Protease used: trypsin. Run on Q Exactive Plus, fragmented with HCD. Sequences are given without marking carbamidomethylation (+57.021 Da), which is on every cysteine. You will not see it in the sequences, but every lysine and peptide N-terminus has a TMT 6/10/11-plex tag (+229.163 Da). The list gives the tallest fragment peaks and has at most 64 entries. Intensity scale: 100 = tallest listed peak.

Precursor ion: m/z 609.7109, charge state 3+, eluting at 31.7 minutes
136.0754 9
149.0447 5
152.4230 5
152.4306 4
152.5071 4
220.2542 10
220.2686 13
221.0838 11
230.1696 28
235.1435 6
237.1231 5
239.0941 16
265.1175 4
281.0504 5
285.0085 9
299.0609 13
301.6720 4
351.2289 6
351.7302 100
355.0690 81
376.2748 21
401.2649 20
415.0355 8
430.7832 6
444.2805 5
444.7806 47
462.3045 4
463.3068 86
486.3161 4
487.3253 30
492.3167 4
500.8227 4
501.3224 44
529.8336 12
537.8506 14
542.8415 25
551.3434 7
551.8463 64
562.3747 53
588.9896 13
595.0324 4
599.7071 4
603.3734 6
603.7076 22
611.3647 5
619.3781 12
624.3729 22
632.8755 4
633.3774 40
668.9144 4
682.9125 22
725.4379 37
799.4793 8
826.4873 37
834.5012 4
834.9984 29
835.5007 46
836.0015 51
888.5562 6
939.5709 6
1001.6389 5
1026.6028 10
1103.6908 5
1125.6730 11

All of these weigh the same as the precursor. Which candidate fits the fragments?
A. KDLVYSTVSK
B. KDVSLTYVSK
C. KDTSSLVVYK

(B)

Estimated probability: 0.99
Peak assignments: imm(Y) = 136.0754, cleaved tag = 230.1696, int. TY-CO = 237.1231, int. TY = 265.1175, b2++ = 351.7302, y1+ = 376.2748, b3++ = 401.2649, b4++ = 444.7806, y2+ = 463.3068, b5-H2O++ = 492.3167, b5++ = 501.3224, b6-H2O++ = 542.8415, b6++ = 551.8463, y3+ = 562.3747, parent-H2O+++ = 603.7076, b7-H2O++ = 624.3729, b7++ = 633.3774, b8++ = 682.9125, y4+ = 725.4379, y5+ = 826.4873, b4+ = 888.5562, y6+ = 939.5709, b5+ = 1001.6389, y7+ = 1026.6028, y8+ = 1125.6730